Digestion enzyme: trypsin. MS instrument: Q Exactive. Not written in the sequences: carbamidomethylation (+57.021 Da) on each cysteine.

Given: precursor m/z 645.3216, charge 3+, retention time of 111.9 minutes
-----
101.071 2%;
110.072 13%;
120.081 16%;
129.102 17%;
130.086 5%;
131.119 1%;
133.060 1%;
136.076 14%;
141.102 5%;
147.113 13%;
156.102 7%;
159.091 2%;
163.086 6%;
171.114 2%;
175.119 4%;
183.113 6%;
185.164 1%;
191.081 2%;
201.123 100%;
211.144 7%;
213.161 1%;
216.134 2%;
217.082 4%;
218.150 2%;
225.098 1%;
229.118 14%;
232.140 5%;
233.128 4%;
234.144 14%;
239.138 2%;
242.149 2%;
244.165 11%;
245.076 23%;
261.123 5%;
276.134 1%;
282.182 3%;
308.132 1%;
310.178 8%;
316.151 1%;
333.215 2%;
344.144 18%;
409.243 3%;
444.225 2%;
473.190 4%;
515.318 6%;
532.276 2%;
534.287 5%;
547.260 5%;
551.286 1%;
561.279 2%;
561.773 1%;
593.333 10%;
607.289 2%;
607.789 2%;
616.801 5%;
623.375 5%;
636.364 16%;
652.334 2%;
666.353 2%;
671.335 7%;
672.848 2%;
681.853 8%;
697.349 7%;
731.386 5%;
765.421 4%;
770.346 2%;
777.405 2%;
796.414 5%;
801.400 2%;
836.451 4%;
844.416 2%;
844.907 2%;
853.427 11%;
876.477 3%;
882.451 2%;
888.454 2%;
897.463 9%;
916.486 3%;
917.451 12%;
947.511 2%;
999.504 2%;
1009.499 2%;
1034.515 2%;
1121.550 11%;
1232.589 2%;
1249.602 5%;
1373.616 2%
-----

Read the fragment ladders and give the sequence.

Precursor m/z = 645.3216, charge = 3+, neutral mass = 1932.943 Da.

Beginning at water plus a proton (19.018), read the y ions from the C-terminus:
y1 147.113: +128.095 = K
y2 234.144: +87.031 = S
y3 333.215: +99.071 = V
y5 534.287: +201.072 = a gap that could be N + S
y6 697.349: +163.062 = Y
y7 796.414: +99.065 = V
y8 897.463: +101.049 = T
y9 1034.515: +137.052 = H
y10 1121.550: +87.035 = S
y11 1249.602: +128.052 = Q
What remains between the final y ion and the whole peptide (MH+)? 684.35 = an unresolved gap

b ladder (N-terminus first), start = proton (1.007):
b2 229.118: +228.111 = a gap that could be D + L/I, or E + V, or M + P
b3 344.144: +115.026 = D
b4 473.190: +129.046 = E

Joining the ladders at b 473.190 and y 1249.602: 212.17 = a gap that could be L/I + V

These singly charged ions give only part of the sequence: <228.111>DE<212.17>QSHTVY<201.072>VSK.

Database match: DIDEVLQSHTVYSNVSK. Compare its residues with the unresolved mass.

- DI: calculated 228.111, observed 228.111
- VL: calculated 212.152, observed 212.17
- SN: calculated 201.075, observed 201.072
Whole peptide: calculated 1932.943 Da, measured 1932.943.

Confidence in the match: 0.99
Marked peaks: 101.071 immonium Q, 110.072 immonium H, 129.102 y1-H2O, 130.086 y1-NH3, 136.076 immonium Y, 147.113 y1, 185.164 internal VL-CO, 201.123 a2, 213.161 internal VL, 216.134 y2-H2O, 217.082 internal DE-CO, 225.098 internal SH, 229.118 b2, 234.144 y2, 242.149 internal LQ, 245.076 internal DE, 316.151 a3, 333.215 y3, 344.144 b3, 473.190 b4, 534.287 y5, 561.279 y10++, 616.801 y11-NH3++, 672.848 y12-H2O++, 681.853 y12++, 697.349 y6, 731.386 y13++, 796.414 y7, 844.416 y15-H2O++, 844.907 y15-NH3++, 853.427 y15++, 897.463 y8, 1034.515 y9, 1121.550 y10, 1232.589 y11-NH3, 1249.602 y11